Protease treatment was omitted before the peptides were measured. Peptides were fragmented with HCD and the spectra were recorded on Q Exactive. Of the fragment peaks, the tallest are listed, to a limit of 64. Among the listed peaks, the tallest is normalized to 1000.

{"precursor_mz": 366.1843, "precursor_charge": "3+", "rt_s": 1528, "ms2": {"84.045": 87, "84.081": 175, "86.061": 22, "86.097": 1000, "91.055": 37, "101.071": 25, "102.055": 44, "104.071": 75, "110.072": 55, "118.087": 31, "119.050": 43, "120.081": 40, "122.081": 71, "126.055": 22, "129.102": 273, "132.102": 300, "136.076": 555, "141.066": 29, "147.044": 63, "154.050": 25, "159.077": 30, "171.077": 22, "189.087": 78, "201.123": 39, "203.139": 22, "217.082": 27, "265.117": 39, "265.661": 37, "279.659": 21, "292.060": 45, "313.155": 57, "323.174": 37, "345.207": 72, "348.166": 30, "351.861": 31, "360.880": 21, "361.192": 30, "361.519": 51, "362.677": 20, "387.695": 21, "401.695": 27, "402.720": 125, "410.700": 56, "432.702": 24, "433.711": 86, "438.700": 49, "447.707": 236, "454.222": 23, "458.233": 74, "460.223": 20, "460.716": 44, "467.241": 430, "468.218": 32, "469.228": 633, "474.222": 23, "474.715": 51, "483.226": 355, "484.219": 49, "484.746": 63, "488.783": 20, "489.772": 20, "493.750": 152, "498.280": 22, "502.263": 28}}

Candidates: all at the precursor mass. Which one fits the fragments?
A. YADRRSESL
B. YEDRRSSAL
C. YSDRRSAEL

B, YEDRRSSAL. Matched b and y ion counts: 3 for A, 7 for B and 3 for C.

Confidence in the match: 99%
Fragment assignments:
- imm(E-H2O), 84.045
- imm(L/I), 86.097
- imm(E), 102.055
- y1, 132.102
- imm(Y), 136.076
- internal SA-H2O, 141.066
- internal SA, 159.077
- y2, 203.139
- a2, 265.117
- y6++, 345.207
- y7++, 402.720
- b7-H2O++, 438.700
- b7++, 447.707
- y8-H2O++, 458.233
- y8++, 467.241
- b8-H2O++, 474.222
- b8-NH3++, 474.715
- b8++, 483.226